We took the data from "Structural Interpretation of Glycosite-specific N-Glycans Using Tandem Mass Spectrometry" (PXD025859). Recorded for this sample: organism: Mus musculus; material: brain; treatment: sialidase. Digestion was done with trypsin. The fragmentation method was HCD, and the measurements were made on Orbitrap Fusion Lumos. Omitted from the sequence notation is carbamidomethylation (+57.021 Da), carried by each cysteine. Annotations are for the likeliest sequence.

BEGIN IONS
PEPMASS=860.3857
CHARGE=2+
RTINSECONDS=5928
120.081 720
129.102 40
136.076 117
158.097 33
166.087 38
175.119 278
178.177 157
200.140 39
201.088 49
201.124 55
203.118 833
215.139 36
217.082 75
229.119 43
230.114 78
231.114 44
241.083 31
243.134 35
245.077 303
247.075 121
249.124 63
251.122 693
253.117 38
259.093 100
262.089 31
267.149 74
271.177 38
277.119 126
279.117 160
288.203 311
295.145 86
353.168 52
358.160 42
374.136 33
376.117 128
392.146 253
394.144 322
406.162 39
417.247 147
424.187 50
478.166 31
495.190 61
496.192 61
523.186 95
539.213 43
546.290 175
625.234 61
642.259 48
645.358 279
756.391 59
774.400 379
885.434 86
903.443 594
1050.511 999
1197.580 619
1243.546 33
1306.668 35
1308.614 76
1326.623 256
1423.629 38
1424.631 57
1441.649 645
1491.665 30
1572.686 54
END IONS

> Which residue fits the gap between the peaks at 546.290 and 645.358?
The difference is 99.068, which corresponds to valine (V), residue mass 99.068.

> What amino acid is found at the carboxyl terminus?
It is arginine (R).

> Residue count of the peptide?
Its length is 13 residues.

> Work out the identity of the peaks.
175.119 y1; 288.203 y2; 417.247 y3; 546.290 y4; 645.358 y5; 774.400 y6; 903.443 y7; 1050.511 y8; 1197.580 y9; 1326.623 y10; 1441.649 y11; 1572.686 y12; 279.117 b2; 394.144 b3; 523.186 b4; 271.177 y2-NH3; 756.391 y6-H2O; 885.434 y7-H2O; 1308.614 y10-H2O; 1423.629 y11-H2O; 1424.631 y11-NH3; 251.122 a2; 495.190 a4; 201.124 int(Q[Deamidated]V-CO); 215.139 int(EI-CO); 217.082 int(DE-CO); 229.119 int(Q[Deamidated]V); 241.083 int(EQ[Deamidated]-H2O); 243.134 int(EI); 245.077 int(DE); 247.075 int(MD); 249.124 int(EF-CO); 259.093 int(EQ[Deamidated]); 267.149 int(FF-CO); 277.119 int(EF); 295.145 int(FF); 358.160 int(EQ[Deamidated]V); 374.136 int(DEF-H2O); 376.117 int(MDE); 392.146 int(DEF); 406.162 int(FEQ[Deamidated]); 424.187 int(EFF); 539.213 int(DEFF); 120.081 imm. F

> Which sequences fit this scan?
FMDEFFEQ[Deamidated]VEEIR - 0.99

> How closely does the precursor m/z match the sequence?
Theoretical m/z = 860.3822, thus error = +4.1 ppm.

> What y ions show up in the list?
y1, y2, y3, y4, y5, y6, y7, y8, y9, y10, y11 and y12.